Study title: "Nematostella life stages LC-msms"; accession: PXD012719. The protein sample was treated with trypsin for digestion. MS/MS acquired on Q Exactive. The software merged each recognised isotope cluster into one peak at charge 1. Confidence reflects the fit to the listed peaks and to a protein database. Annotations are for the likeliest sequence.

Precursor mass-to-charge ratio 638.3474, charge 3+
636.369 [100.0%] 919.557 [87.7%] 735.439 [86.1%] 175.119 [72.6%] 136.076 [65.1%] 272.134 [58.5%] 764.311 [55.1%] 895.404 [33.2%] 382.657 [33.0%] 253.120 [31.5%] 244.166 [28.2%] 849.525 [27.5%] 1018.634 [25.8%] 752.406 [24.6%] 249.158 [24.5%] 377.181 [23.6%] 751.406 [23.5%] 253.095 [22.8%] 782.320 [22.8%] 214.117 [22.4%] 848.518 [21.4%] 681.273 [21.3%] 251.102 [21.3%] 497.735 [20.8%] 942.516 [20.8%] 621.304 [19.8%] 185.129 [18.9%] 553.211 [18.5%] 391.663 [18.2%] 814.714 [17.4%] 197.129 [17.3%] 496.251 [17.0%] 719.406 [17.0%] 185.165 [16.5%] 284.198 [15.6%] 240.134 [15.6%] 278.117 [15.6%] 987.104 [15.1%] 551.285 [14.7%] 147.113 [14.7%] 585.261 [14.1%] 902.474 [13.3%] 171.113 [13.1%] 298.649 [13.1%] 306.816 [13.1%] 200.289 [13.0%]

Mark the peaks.
147.113 (y1) | 636.369 (y5) | 735.439 (y6) | 848.518 (y7) | 919.557 (y8) | 1018.634 (y9) | 253.095 (b2) | 553.211 (b4) | 681.273 (b5) | 782.320 (b6) | 391.663 (b6^2+) | 895.404 (b7) | 497.735 (b8^2+) | 764.311 (b6-H2O) | 382.657 (b6-H2O^2+) | 171.113 (int(VA)) | 185.129 (int(AL)) | 214.117 (int(NV)) | 284.198 (int(IVA)) | 377.181 (int(VYN)) | 136.076 (Y immonium)

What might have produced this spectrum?
DHWNQTIVALVYNVLK (near certain, 99%)

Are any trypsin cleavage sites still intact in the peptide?
No.

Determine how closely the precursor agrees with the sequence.
Error -0.2 ppm vs. calculated m/z 638.3475.